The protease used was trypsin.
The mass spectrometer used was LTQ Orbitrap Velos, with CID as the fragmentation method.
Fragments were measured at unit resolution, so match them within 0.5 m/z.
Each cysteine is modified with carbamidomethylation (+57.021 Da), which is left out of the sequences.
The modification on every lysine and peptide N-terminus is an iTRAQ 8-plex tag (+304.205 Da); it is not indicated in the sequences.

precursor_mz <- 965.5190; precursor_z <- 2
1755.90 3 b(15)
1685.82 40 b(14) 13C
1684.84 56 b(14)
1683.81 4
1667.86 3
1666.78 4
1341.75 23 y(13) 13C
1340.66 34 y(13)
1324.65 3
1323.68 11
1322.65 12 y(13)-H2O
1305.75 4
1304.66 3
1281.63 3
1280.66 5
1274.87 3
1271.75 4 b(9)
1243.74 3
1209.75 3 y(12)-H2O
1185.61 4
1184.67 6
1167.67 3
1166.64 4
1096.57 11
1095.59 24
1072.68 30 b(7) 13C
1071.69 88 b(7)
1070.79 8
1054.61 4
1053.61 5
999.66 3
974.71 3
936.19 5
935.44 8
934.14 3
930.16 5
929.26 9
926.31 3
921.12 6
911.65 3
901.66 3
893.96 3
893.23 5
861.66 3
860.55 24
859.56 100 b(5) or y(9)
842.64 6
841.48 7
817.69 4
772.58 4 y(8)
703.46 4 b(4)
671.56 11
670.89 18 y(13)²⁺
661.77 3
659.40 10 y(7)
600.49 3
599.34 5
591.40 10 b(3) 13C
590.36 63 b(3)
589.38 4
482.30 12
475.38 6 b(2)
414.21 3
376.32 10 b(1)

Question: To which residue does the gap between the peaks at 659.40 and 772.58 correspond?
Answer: The two peaks differ by 113.18; this matches leucine or isoleucine (L/I), residue mass 113.08.

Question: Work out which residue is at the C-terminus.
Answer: Arginine (R).

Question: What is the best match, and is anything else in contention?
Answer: AVDIRPDSLPGGSDAR
Probability correct: 0.98
Lower-ranked matches: n/a

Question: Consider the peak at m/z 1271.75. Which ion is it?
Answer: m/z 1271.75 is identified as b(9), representing the first 9 residues (AVDIRPDSL), charge 1+.

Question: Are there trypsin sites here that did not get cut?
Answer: Missed sites: 0.

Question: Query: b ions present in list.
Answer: b1, b2, b3, b4, b7, b9, b14 and b15.

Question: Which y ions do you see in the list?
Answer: y7, y8 and y13.